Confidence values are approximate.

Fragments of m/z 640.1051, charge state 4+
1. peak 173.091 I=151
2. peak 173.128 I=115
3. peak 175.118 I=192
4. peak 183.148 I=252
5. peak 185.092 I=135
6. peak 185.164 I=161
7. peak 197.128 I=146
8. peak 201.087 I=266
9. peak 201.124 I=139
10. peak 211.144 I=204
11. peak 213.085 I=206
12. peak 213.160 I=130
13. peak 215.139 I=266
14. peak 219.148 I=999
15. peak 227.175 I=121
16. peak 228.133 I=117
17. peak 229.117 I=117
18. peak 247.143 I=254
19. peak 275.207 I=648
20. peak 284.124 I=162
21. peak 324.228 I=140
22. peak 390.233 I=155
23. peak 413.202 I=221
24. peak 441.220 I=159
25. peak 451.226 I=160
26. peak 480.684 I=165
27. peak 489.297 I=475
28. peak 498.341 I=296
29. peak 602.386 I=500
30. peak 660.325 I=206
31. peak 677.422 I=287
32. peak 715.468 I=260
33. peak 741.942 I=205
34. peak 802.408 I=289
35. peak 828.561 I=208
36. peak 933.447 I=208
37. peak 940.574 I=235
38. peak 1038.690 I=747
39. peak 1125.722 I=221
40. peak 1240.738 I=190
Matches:
#1 FVNKPDTMAAELDSPLLLLVDKK - secure
Modified residues: none
Precursor error: +1.6 ppm
Share of listed intensity explained: 78%
Backbone bonds with an ion: 14 of 22
Source protein: Chaperonin GroEL (groEL, P30718)
Position in protein: 204-226
Species: Pseudomonas aeruginosa
Observed mass: 2556.391 Da
Termini: one end was not made by the enzyme
Order taken from the database: F1-V2, N3-T7, P15-L16
Peak assignments: 219.148: a2; 1038.690: y9; 275.207: y2; 602.386: y5; 489.297: y4; 802.408: b7; 677.422: y12²⁺; 201.087: internal AE; 715.468: y6; 247.143: b2; 183.148: internal PL-CO; 1125.722: y10; 413.202: internal LDSP; 828.561: y7; 933.447: b8; 213.085: internal PD; 741.942: y13²⁺; 211.144: internal PL; 1240.738: y11; 185.164: internal LV-CO; 390.233: y3; 173.091: internal AE-CO; 324.228: internal PLL; 201.124: internal LD-CO; 185.092: internal SP; 213.160: internal LV; 227.175: internal LL; 229.117: internal LD

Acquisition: This one is from Pseudomonas aeruginosa PAO1. Sample details: material: cells; medium: M9 minimal medium; time: 16 h (mid-log phase). Digestion was done with trypsin. MS/MS acquired on Q Exactive.